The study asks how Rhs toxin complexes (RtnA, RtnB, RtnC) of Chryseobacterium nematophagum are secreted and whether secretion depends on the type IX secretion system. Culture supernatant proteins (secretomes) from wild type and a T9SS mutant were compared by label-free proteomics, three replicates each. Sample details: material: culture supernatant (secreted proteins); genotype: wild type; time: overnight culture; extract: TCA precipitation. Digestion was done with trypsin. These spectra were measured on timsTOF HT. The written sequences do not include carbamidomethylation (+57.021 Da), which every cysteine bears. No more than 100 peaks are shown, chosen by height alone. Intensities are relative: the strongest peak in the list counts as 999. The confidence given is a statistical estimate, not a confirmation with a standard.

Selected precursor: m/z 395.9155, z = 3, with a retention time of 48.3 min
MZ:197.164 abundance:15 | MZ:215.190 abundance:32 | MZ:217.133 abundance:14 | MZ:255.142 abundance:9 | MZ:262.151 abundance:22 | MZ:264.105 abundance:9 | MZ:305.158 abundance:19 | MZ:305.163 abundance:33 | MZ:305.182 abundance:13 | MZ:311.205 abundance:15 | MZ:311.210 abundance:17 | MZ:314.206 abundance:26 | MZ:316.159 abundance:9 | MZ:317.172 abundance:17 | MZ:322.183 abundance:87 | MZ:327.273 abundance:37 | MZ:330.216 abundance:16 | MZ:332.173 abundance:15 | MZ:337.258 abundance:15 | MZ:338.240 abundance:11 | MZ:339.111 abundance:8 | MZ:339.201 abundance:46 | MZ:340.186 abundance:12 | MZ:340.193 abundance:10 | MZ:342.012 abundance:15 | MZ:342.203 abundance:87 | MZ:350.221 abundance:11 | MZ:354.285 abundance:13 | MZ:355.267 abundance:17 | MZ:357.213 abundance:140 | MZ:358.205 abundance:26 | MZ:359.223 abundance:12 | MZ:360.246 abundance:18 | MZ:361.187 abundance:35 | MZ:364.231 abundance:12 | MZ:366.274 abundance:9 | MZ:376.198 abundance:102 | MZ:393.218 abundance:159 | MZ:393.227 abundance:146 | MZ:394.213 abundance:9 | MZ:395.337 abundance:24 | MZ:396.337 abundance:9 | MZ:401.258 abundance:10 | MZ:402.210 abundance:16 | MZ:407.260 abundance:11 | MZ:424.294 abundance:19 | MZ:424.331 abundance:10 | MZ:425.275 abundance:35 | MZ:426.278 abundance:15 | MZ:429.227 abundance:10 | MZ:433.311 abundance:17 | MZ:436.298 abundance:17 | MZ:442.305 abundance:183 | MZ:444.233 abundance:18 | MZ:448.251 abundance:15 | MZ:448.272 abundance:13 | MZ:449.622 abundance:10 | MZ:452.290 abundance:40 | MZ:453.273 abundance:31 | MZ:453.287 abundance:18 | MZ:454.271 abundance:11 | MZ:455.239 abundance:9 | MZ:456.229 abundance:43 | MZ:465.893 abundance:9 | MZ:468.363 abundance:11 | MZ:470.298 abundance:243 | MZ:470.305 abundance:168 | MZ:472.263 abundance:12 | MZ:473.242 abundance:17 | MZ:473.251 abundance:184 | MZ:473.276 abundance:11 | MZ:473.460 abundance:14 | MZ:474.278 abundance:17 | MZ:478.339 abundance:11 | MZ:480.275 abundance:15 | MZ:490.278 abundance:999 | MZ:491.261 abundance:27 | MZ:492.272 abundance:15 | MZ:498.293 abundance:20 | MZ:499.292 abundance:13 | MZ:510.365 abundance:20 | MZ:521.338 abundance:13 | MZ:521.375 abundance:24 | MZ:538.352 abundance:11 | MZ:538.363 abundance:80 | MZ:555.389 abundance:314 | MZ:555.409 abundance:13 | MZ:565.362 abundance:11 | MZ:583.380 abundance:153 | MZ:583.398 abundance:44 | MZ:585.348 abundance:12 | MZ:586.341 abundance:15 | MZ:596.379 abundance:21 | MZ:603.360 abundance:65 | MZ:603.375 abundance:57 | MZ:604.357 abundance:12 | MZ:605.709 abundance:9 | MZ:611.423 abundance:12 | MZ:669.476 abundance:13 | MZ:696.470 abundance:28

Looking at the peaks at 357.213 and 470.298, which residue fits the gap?
It works out to 113.085, which fits leucine or isoleucine (L/I) (residue mass 113.084).

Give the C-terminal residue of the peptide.
Arginine, i.e. R.

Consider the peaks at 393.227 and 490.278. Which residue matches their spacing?
Spacing 97.051 -> proline (P), residue mass 97.053.

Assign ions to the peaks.
  322.183 y2 +FR
  393.227 y3 +A
  490.278 y4 +P
  603.360 y5 +I
  357.213 b3 +KLD
  470.298 b4 +I
  583.380 b5 +I
  696.470 b6 +I
  305.163 y2-NH3
  376.198 y3-NH3
  472.263 y4-H2O
  473.251 y4-NH3
  586.341 y5-NH3
  339.201 b3-H2O
  340.186 b3-NH3
  452.290 b4-H2O
  453.273 b4-NH3
  442.305 a4
  555.389 a5
  342.203 int LDI

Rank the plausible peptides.
KLDIIIPAFR (near certain)

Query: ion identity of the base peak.
At m/z 490.278 the ion is y4, which denotes the last 4 residues (PAFR), charge 1+.

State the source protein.
DinB family protein (D1632_12825, A0A3M7L6W8), residues 8 to 17 (not unique: other genes encoding it, 1).

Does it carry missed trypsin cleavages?
Yes: after K1 (1 in all).